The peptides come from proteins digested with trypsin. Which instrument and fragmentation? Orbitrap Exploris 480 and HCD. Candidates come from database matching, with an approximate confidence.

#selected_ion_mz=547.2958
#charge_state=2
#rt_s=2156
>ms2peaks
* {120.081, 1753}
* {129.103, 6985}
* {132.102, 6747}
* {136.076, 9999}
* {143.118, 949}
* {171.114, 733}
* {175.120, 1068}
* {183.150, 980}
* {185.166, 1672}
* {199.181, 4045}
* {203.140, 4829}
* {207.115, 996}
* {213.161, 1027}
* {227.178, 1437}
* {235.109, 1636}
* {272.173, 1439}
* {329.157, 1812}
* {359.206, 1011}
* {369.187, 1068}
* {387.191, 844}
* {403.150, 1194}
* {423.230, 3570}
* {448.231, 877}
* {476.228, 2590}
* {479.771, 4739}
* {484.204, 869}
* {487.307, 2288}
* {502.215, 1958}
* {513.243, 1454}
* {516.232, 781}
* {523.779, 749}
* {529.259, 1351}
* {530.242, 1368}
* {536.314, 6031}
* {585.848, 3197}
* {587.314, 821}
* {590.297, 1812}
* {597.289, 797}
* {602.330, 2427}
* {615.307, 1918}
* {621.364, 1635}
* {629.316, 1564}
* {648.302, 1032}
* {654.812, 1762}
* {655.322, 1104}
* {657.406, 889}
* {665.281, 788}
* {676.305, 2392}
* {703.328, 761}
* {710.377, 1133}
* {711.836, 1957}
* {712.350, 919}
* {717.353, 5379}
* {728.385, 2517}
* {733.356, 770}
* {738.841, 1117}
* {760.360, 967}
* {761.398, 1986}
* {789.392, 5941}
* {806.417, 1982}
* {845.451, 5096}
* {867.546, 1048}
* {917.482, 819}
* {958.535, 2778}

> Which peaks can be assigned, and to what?
132.102 y1 +L; 203.140 y2 +A; 227.178 b2 +IL; 629.316 b6; 728.385 b7 +V; 710.377 b7-H2O; 199.181 a2; 387.191 internal LSGE; 403.150 internal SGEE; 136.076 imm Y

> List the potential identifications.
ILSGEEVYAL
ID confidence: 99%
Another precursor seems to contribute: RPDGSYIKFDENAAVIIKDDKSPR (5+), giving 175.120 y1; 272.173 y2; 359.206 y3; 369.187 b3; 513.243 b5; 602.330 y5; 676.305 b6; 717.353 y6; 789.392 b7; 845.451 y7; 917.482 b8; 958.535 y8